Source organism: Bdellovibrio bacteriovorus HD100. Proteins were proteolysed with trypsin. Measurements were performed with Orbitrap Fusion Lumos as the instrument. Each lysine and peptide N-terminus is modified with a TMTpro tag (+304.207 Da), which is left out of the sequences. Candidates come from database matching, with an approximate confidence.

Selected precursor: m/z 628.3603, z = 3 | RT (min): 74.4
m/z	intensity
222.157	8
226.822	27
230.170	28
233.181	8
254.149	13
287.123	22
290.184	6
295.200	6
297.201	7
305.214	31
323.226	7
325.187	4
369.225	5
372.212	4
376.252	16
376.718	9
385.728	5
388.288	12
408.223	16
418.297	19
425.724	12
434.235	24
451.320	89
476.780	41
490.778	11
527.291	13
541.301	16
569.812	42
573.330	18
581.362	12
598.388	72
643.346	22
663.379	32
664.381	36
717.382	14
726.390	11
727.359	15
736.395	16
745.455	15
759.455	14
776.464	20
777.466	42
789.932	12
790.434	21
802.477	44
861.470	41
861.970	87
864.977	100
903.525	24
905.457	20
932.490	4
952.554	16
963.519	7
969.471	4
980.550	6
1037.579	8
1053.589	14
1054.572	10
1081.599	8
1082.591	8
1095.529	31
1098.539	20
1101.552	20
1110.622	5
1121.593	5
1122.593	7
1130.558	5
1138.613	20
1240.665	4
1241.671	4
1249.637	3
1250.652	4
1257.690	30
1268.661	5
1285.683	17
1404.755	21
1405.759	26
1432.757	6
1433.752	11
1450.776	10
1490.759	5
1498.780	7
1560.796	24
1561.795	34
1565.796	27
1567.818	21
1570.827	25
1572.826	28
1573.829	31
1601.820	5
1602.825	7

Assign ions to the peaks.
305.214 -> tag ion; 425.724 -> b4-NH3++; 434.235 -> b4++; 451.320 -> y1; 490.778 -> b5++; 541.301 -> b6++; 569.812 -> b7++; 573.330 -> b2-NH3; 581.362 -> y2-NH3; 598.388 -> y2; 643.346 -> b8++; 736.395 -> b3-NH3; 745.455 -> y3; 802.477 -> y4; 903.525 -> y5; 952.554 -> a5; 963.519 -> b5-NH3; 980.550 -> b5; 1081.599 -> b6; 1110.622 -> a7; 1121.593 -> b7-NH3; 1122.593 -> b7-NH3 iso1; 1138.613 -> b7; 1257.690 -> a8; 1268.661 -> b8-NH3; 1285.683 -> b8; 1404.755 -> y9-H2O; 1405.759 -> y9-H2O iso1; 1432.757 -> b9; 1433.752 -> b9 iso1

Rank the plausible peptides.
REYNLTGFFK
Certainty: 99%

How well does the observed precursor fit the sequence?
The m/z calculates to 628.3605, so the error is -0.4 ppm.

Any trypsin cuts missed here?
Missed cleavages: 1; C-terminal to R1.

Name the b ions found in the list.
b4, b5, b6, b7, b8 and b9.